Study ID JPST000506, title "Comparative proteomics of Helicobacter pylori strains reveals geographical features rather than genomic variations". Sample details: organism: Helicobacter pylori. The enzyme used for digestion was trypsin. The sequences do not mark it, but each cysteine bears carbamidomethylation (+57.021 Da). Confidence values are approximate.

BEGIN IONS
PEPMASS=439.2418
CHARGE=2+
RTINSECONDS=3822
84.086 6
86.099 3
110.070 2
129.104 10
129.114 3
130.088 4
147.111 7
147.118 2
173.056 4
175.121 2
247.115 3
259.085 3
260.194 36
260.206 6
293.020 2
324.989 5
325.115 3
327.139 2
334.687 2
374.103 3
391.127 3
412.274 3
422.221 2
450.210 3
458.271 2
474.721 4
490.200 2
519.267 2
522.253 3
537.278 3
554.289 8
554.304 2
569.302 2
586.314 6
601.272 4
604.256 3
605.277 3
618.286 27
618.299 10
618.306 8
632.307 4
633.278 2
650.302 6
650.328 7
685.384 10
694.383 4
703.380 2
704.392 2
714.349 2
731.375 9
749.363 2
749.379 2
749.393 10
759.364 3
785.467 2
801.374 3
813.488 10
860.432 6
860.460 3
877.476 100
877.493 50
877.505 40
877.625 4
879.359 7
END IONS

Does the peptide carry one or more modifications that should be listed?
Yes. What should be reported: oxidation on M4.

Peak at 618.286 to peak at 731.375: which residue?
The observed gap, 113.089, agrees with the residue mass of leucine or isoleucine (L/I), 113.084.

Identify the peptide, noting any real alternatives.
KVQM[Oxidation]DIK (0.98)

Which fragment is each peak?
86.099	imm(L/I)
130.088	y(1)-NH3
147.111	y(1)
260.194	y(2)
391.127	internal QM[Oxidation]D
522.253	y(4)
554.289	b(5)-CH4SO
586.314	y(5)-CH4SO
601.272	b(5)-NH3
618.286	b(5)
632.307	y(5)-H2O
633.278	y(5)-NH3
650.302	y(5)
685.384	y(6)-CH4SO
714.349	b(6)-NH3
731.375	b(6)
749.393	y(6)
877.476	precursor